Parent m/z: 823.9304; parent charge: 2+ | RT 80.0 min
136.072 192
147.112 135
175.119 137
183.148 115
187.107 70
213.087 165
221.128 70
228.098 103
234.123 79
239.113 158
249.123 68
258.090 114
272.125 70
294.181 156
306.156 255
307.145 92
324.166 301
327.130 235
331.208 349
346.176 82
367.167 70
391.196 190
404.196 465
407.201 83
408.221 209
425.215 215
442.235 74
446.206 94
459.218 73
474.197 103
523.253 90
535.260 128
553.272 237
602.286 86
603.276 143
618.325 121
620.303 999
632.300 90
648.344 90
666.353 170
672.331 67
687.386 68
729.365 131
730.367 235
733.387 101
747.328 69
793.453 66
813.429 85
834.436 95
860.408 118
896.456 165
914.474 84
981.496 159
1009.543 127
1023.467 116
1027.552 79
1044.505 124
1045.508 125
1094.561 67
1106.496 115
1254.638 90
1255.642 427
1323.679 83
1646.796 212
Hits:
- SVHTQIFTLPDNFK: 99%
Molecular formula: C76H115N19O22
Calculated monoisotopic mass: 1645.8464 Da
Error: -0.1 ppm
Explained intensity: 55%
From protein: Persulfide dioxygenase ETHE1, mitochondrial (g.29162, A0A1B6FJV1)
Residues: 217-230
Neutral mass: 1645.846 Da
Cleavage: one end was not made by the enzyme
Order taken from the database: S1-V2
Fragment annotation: y1 (147.112), b2 (187.107), PD internal (213.087), FT-CO internal (221.128), HT internal (239.113), FT internal (249.123), y2 (294.181), b3-H2O (306.156), b3 (324.166), PDN internal (327.130), y3-NH3 (391.196), b4-H2O (407.201), y3 (408.221), b4 (425.215), PDNF internal (474.197), y4 (523.253), b5-H2O (535.260), b5 (553.272), y5-H2O (602.286), y5-NH3 (603.276), y5 (620.303), b6-H2O (648.344), b6 (666.353), y6 (733.387), b7 (813.429), y7 (834.436), b8-H2O (896.456), b8 (914.474), y8 (981.496), b9-H2O (1009.543), b9 (1027.552), y11 (1323.679)

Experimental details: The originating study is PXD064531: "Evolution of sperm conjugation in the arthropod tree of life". Conditions of this sample: organism: Cuerna striata; material: spermatostyles (pooled from several males); extract: SDS-PAGE gel slice, in-gel tryptic digest; fraction: gel slice 4. Digested with trypsin. The mass spectrometer was Orbitrap Fusion Lumos.